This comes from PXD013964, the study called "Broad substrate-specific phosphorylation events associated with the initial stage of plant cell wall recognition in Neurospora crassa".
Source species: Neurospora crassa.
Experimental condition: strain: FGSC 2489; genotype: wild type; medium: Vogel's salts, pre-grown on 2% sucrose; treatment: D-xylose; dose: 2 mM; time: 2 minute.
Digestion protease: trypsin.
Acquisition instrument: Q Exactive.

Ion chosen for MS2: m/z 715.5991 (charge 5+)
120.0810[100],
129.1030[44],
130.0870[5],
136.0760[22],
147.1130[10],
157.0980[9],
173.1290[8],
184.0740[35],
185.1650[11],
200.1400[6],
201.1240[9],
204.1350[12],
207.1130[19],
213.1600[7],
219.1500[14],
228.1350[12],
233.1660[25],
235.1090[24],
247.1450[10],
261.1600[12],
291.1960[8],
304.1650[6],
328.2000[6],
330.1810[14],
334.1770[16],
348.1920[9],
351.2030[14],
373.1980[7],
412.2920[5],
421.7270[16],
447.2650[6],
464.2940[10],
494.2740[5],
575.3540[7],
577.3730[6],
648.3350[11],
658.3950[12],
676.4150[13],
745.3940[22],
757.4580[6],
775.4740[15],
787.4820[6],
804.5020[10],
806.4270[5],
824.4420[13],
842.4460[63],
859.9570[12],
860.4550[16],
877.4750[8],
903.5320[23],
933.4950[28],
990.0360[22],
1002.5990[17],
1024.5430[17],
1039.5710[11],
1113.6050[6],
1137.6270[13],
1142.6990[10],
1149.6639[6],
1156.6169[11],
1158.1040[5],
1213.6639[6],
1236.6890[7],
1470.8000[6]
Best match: KVLAYTVAGVFLSFVIFATMRAFAKPPPATMTK (near certain)
Chemical formula: C171H269N39O40S2
Calculated mass: 3572.9655 Da
Mass error: -1.8 ppm
Bond coverage: 16 of 32
Protein match: Cytochrome c oxidase subunit 5, mitochondrial (cya-4, P06810)
Protein positions: 100-132
Taxon: Neurospora crassa
Measured neutral mass: 3572.959 Da
Ion assignments: 120.0810 imm(F) | 129.1030 y1-18 | 130.0870 y1-17 | 136.0760 imm(Y) | 147.1130 y1 | 157.0980 internal GV | 173.1290 internal TV-28 | 185.1650 internal VL-28 | 200.1400 internal AK | 201.1240 internal TV | 207.1130 internal AY-28 | 213.1600 internal VL | 219.1500 internal VF-28 | 228.1350 internal VAG | 233.1660 internal FL-28 | 235.1090 internal AY | 247.1450 internal VF | 261.1600 internal FL | 304.1650 internal GVF | 334.1770 internal SFV | 348.1920 internal LAY | 373.1980 y7(2+) | 412.2920 b4 | 421.7270 y8(2+) | 575.3540 b5 | 648.3350 y6 | 658.3950 b6-18 | 745.3940 y7 | 757.4580 b7-18 | 775.4740 b7 | 824.4420 y15(2+) | 842.4460 y8 | 859.9570 y16(2+) | 860.4550 y16(2+) isotope | 903.5320 b9 | 933.4950 y17(2+) | 990.0360 y18(2+) | 1002.5990 b10 | 1024.5430 y10-17 | 1039.5710 y19(2+) | 1149.6639 b11 | 1156.6169 y21(2+)